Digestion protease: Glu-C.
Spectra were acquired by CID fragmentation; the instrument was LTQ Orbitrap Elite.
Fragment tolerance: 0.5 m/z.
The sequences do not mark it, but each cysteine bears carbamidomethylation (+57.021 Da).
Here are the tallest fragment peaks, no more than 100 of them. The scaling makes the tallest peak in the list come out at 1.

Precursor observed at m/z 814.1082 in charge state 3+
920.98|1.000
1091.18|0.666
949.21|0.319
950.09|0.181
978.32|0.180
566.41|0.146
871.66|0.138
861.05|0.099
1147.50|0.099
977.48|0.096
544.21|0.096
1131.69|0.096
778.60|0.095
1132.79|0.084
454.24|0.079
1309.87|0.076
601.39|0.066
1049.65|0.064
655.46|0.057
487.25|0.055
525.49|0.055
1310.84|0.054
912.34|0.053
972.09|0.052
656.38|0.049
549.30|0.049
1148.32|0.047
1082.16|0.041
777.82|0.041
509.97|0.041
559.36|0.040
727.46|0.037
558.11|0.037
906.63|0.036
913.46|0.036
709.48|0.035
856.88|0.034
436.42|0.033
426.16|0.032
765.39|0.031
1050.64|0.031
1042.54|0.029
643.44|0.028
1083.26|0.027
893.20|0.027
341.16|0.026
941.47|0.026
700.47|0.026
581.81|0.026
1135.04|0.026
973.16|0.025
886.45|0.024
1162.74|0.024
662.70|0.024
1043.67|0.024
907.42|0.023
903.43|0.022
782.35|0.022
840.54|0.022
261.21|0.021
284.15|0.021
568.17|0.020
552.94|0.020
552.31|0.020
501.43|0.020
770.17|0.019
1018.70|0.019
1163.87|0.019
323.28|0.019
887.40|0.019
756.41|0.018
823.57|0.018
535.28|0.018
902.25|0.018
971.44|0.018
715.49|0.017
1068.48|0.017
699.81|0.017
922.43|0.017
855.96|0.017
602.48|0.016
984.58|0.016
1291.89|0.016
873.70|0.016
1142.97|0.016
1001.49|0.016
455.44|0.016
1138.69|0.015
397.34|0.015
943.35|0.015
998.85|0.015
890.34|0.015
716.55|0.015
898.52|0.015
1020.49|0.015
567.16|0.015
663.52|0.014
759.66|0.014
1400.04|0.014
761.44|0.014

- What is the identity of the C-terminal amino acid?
  The residue is glutamate (E).

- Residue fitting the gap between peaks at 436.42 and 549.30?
  The gap is 112.88, which matches leucine or isoleucine (L/I), residue mass 113.08.

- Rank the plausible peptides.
  ANHLLLQNNLPAVRWVGGPEIE
Estimated confidence: high
Other candidates: none close

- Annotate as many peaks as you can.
  y2: 261.21
b4: 436.42
y4: 487.25
b9++: 509.97
y5: 544.21
b5: 549.30
b10++: 566.41
y6: 601.39
y6 isotope: 602.48
y12++: 655.46
y7: 700.47
b16++: 920.98
b17++: 949.21
b18++: 977.48
y9: 1042.54
y9 isotope: 1043.67
b10: 1131.69
b10 isotope: 1132.79
b21++: 1147.50
y12: 1309.87
y12 isotope: 1310.84

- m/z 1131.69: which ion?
  m/z: 1131.69 | Ion: b10 | Description: the first 10 residues (ANHLLLQNNL), charge 1+